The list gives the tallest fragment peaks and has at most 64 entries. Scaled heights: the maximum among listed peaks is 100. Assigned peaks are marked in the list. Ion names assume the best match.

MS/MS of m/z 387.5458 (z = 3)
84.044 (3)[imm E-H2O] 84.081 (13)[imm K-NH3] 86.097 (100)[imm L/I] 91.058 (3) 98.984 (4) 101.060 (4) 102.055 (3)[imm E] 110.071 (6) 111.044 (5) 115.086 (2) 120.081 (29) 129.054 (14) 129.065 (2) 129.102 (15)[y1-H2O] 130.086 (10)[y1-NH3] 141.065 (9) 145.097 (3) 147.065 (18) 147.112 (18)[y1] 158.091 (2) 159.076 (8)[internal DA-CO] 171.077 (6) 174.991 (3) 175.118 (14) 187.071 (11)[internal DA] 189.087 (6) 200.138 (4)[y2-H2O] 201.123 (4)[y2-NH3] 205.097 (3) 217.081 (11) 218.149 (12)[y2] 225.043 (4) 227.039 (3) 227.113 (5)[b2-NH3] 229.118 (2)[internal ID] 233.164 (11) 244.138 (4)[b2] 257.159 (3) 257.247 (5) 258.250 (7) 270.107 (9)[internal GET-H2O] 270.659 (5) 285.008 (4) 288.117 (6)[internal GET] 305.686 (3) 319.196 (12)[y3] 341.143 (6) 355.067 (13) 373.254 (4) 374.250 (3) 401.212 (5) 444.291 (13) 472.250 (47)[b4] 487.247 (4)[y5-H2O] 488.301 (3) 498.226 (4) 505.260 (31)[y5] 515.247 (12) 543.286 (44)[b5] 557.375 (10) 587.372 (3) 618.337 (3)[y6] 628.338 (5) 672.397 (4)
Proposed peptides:
1. SRIDALGETAK (prob. 99%)
PTMs: none | Formula: C48H85N15O18 | Mass error: -3.6 ppm | Explained intensity: 57% | Backbone bonds with an ion: 7 of 10 | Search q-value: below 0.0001 | Observed mass: 1159.616 Da | Order not shown by the fragments: S1-R2, I3-D4, G7-E8

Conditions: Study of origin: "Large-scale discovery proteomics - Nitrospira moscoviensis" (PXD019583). Taxon: Nitrospira moscoviensis. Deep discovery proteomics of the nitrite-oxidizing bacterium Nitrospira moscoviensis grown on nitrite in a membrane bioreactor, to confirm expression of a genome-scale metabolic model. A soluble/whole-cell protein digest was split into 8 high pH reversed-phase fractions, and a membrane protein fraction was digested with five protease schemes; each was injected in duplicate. Recorded for this sample: run type: fraction series; strain: M-1; genome: NZ_CP011801.1; material: cells; medium: NOB mineral salts medium with nitrite; setting: membrane bioreactor, steady state; extract: soluble protein fraction, high pH reversed-phase fractionated; fraction: high pH fraction 8. The sample was digested using trypsin. MS/MS acquired on Q Exactive.